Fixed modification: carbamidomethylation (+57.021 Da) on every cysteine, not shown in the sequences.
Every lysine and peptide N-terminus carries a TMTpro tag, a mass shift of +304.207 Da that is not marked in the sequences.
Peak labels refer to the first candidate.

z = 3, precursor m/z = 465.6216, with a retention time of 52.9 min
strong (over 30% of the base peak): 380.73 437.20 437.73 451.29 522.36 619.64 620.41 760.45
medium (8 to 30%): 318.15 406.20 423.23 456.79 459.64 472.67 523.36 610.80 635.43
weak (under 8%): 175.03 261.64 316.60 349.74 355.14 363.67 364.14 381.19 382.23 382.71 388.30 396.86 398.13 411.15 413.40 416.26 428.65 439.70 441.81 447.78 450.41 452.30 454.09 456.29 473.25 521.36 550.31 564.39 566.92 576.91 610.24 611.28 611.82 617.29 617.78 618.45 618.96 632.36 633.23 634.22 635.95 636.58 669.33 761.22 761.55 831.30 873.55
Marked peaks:
mz,ion
437.20,b5++
522.36,y2
451.29,y1
380.73,b4++
760.45,b4
472.67,b6++
523.36,y2 isotope
318.15,y3++
459.64,precursor-H2O+++
635.43,y3
406.20,b1
632.36,b3
452.30,y1 isotope
618.45,y3-NH3
633.23,b3 isotope
873.55,b5
Sequence: TPEQIAK [99%]
PTMs: only the fixed ones
Theoretical neutral mass: 1393.8426 Da
Precursor mass error: +0.3 ppm
Share of listed intensity explained: 57%
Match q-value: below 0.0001
Protein: Methionine aminopeptidase (map, A0ABY3WDY3)
Position in protein: 6-12
Species: Streptomyces formicae
Observed mass: 1393.843 Da
Residues the ladder does not order: P2-E3

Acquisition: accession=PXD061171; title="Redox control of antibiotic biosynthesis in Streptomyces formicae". The specimen is from Streptomyces formicae. Sample conditions: material: whole-cell biomass; medium: SFM agar; time: 5 days growth. Protein digestion was performed with trypsin. Which instrument and fragmentation? Orbitrap Eclipse and CID. Fragment tolerance: 0.5 m/z.